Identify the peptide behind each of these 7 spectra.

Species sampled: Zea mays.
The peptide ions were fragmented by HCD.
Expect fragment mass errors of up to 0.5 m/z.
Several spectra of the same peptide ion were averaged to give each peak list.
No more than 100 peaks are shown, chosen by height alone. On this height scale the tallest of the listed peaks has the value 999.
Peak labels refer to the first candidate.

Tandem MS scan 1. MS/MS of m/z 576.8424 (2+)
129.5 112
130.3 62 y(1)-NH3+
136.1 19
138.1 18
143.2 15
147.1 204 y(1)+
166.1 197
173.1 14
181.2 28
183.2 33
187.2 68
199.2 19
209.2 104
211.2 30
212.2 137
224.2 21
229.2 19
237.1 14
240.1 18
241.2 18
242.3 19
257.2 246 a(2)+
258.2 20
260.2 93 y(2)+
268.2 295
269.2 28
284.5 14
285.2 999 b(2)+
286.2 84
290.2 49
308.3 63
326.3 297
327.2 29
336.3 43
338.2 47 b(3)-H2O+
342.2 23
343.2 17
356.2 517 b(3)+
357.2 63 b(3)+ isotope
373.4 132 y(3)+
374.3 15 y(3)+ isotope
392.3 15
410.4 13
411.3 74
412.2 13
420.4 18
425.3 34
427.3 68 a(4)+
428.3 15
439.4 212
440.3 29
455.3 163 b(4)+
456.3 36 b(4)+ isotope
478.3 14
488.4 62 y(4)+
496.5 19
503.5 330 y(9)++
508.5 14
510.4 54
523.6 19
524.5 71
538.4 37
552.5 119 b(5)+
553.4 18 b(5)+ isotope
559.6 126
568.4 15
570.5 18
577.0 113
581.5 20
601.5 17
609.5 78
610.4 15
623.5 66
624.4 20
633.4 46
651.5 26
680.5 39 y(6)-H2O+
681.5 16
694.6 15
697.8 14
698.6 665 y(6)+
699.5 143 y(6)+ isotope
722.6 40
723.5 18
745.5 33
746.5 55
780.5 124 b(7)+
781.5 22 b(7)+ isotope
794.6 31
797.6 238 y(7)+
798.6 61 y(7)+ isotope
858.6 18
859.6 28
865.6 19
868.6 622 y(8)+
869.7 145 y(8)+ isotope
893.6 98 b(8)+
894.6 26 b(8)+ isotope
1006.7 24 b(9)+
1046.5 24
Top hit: FHAVPLDLLK
Conf.: 99%
Theoretical neutral mass: 1151.6703 Da
Backbone bonds with an ion: 9 of 9

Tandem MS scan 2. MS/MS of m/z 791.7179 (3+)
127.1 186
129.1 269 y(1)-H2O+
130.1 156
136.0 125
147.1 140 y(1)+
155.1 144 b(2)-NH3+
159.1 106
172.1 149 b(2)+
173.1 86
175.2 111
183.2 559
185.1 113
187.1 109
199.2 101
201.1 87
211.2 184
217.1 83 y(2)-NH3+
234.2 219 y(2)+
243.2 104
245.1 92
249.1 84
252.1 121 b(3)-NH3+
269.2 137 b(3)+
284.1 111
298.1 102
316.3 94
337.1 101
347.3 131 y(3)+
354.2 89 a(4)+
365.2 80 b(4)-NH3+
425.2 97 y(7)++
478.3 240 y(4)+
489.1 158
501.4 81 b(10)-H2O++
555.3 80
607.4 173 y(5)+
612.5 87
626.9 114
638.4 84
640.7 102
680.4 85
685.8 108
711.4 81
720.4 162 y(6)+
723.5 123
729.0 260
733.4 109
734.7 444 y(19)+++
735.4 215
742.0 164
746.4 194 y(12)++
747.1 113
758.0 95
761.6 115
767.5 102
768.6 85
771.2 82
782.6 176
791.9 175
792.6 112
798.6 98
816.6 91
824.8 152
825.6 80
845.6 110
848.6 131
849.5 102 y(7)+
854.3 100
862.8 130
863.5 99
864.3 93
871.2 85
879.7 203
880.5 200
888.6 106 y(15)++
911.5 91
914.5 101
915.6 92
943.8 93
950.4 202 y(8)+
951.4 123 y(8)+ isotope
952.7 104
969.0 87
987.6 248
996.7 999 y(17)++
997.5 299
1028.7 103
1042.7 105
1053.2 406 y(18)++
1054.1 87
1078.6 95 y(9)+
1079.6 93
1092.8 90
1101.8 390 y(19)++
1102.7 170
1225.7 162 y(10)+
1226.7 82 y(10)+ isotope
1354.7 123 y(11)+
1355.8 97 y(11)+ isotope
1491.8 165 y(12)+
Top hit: GNPLSEQGVHEFQTEIEMLSK
Conf.: 99%
Theoretical neutral mass: 2372.1318 Da
Backbone bonds with an ion: 16 of 20

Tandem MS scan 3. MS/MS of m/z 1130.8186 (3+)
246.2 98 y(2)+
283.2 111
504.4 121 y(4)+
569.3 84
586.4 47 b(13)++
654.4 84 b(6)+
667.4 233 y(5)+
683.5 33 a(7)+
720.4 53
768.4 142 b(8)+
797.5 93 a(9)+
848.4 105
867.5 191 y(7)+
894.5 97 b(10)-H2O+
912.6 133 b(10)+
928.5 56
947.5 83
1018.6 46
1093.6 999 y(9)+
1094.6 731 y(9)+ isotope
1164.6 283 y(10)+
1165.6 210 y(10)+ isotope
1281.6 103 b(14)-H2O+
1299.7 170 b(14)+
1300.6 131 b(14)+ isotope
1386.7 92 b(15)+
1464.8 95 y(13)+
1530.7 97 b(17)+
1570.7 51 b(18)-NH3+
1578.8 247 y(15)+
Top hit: IGQHMSGGGSGDSQSGSGPQGGGDQAPEAEYEEVK
Conf.: 90%
Theoretical neutral mass: 3389.4338 Da
Backbone bonds with an ion: 15 of 34

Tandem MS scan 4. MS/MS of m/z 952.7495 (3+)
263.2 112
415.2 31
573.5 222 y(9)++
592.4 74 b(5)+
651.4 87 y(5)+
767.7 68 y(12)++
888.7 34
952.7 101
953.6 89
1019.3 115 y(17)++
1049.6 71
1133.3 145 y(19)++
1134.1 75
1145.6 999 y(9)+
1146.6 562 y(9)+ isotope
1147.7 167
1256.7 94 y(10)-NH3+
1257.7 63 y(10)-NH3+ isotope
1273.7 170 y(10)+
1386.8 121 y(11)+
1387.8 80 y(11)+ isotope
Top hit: IDM(ox)SELDEDSDGFLQPHEMEAYIR
Conf.: 90%
Theoretical neutral mass: 2855.2266 Da
Backbone bonds with an ion: 7 of 23

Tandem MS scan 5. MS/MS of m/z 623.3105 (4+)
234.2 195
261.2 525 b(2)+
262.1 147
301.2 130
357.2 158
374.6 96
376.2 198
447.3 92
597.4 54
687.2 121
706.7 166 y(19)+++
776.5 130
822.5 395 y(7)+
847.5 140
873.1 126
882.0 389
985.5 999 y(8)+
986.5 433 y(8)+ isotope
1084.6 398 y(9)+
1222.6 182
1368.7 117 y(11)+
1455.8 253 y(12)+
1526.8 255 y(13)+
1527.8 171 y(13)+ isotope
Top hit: IFLDAVAPHASFHVYNYRPSDA
Conf.: 90%
Theoretical neutral mass: 2489.2128 Da
Backbone bonds with an ion: 8 of 21

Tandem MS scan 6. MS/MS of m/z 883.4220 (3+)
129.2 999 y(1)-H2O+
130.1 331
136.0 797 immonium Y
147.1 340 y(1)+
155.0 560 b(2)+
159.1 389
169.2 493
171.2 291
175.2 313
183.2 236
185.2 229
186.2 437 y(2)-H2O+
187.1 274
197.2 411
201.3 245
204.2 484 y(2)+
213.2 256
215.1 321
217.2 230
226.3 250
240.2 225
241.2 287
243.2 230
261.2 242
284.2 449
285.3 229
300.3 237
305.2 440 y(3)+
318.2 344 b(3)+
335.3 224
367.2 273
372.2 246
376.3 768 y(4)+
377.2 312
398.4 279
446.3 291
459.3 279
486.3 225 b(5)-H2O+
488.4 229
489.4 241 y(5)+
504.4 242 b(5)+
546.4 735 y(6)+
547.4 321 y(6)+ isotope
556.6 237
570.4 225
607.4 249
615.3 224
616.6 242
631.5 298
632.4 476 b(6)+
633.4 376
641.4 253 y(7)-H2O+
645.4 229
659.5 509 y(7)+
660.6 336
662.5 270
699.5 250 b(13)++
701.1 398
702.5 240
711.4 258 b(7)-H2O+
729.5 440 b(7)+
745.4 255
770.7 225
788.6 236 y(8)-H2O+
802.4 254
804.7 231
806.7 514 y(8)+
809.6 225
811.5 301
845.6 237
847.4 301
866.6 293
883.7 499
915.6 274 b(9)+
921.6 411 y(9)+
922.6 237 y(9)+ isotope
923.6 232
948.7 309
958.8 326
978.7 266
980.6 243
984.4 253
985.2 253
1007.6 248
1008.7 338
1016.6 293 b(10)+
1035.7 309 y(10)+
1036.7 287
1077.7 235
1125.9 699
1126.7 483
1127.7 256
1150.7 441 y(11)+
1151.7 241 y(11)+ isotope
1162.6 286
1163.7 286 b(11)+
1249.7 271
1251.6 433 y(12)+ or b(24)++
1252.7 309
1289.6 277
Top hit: GPYQ(deam)GKPDATFSFTDNDFLGIATGK
Conf.: 85%
Next best: GPYQGKPDATFSFTDN(deam)DFLGIATGK (10%)
These differ only in where the modification sits.
Theoretical neutral mass: 2647.2442 Da
Backbone bonds with an ion: 20 of 24

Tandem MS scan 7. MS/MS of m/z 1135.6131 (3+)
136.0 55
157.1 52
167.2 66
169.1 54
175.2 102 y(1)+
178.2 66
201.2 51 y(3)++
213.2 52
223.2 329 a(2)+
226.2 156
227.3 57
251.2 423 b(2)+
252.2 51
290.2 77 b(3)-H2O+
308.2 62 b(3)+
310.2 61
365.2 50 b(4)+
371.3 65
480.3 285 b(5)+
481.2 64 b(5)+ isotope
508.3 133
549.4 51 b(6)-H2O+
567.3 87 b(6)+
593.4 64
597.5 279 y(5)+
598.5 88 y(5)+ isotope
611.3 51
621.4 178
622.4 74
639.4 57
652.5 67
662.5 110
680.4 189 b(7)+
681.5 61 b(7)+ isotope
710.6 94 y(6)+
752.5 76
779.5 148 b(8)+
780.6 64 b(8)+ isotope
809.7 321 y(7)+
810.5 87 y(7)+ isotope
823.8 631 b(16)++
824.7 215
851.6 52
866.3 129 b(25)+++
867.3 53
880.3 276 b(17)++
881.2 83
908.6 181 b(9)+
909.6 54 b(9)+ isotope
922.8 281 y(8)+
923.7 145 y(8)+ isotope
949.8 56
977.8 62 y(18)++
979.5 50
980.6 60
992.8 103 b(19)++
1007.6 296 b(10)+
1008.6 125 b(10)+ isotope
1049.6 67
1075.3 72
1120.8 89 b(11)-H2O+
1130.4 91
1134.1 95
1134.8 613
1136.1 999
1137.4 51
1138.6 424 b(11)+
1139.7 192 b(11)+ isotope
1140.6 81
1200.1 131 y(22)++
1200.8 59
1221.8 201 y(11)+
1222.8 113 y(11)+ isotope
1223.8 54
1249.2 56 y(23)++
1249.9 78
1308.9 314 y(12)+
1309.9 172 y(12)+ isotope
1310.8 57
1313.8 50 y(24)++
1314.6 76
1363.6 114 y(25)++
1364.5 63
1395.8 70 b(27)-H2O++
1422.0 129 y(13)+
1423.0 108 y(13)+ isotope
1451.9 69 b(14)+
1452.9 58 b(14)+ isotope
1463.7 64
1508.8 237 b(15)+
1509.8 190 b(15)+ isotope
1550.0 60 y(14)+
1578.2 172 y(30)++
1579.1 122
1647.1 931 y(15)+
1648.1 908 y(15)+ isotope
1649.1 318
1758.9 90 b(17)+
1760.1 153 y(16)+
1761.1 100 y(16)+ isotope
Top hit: HLGGDSIVEVMPSEGHLPQLSSPDIVIPVLLR
Conf.: 99%
Theoretical neutral mass: 3403.8174 Da
Backbone bonds with an ion: 24 of 31